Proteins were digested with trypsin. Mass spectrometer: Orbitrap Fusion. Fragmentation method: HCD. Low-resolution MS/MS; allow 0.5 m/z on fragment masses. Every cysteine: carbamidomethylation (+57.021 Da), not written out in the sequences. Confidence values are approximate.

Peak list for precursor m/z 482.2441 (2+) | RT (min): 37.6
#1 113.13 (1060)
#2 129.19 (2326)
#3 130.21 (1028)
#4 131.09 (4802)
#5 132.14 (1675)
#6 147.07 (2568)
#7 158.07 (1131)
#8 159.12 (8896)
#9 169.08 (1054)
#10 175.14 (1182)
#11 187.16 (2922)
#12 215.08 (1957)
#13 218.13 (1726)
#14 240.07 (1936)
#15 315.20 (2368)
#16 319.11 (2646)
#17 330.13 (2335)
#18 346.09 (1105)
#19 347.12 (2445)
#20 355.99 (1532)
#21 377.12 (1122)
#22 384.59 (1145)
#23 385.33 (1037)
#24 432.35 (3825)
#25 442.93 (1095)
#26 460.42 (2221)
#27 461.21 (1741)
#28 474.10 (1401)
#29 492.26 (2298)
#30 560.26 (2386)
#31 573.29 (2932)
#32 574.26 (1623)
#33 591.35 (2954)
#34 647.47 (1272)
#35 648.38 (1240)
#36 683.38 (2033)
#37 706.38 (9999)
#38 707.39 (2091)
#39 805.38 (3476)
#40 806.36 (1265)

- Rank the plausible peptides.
  1. ASVDVDMVK [99%]

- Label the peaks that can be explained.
  129.19	y1-H2O
131.09	a2
147.07	y1
159.12	b2
240.07	b3-H2O
377.12	y3
492.26	y4
573.29	y5-H2O
591.35	y5
706.38	y6
707.39	y6+i
805.38	y7
806.36	y7+i

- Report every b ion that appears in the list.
  b2.